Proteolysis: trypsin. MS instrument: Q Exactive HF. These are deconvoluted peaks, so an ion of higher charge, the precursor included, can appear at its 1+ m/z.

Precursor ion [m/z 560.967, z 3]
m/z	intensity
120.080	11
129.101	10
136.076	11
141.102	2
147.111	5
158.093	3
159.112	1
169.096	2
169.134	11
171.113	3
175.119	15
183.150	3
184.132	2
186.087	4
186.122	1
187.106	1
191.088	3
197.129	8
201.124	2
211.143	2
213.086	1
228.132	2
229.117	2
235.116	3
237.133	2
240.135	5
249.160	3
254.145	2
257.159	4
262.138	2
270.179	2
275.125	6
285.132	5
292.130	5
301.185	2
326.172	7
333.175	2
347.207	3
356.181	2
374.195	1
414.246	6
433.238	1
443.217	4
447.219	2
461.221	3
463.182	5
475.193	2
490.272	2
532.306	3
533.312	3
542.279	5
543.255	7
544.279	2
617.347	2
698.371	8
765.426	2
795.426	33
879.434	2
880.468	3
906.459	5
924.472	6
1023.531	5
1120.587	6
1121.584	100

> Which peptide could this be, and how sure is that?
AGGVYLPVEPHFPAAR (very strong)

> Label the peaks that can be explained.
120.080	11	imm. F
129.101	10	?
136.076	11	imm. Y
141.102	2	?
147.111	5	?
158.093	3	a3
159.112	1	?
169.096	2	?
169.134	11	?
171.113	3	?
175.119	15	y1
183.150	3	?
184.132	2	?
186.087	4	b3
186.122	1	?
187.106	1	?
191.088	3	?
197.129	8	?
201.124	2	?
211.143	2	?
213.086	1	?
228.132	2	?
229.117	2	?
235.116	3	?
237.133	2	?
240.135	5	int PAA
249.160	3	?
254.145	2	?
257.159	4	?
262.138	2	?
270.179	2	?
275.125	6	?
285.132	5	?
292.130	5	?
301.185	2	?
326.172	7	int PVE
333.175	2	?
347.207	3	?
356.181	2	?
374.195	1	?
414.246	6	y4
433.238	1	?
443.217	4	?
447.219	2	?
461.221	3	?
463.182	5	?
475.193	2	?
490.272	2	?
532.306	3	?
533.312	3	?
542.279	5	?
543.255	7	?
544.279	2	y5-NH3
617.347	2	y11++
698.371	8	y6
765.426	2	?
795.426	33	y7
879.434	2	?
880.468	3	?
906.459	5	y8-H2O
924.472	6	y8
1023.531	5	y9
1120.587	6	b11
1121.584	100	?

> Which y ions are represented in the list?
y1, y4, y6, y7, y8, y9 and y11.

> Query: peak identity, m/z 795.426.
For m/z 795.426, the assignment is y7: the last 7 residues (PHFPAAR), charge 1+.

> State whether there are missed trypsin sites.
None present.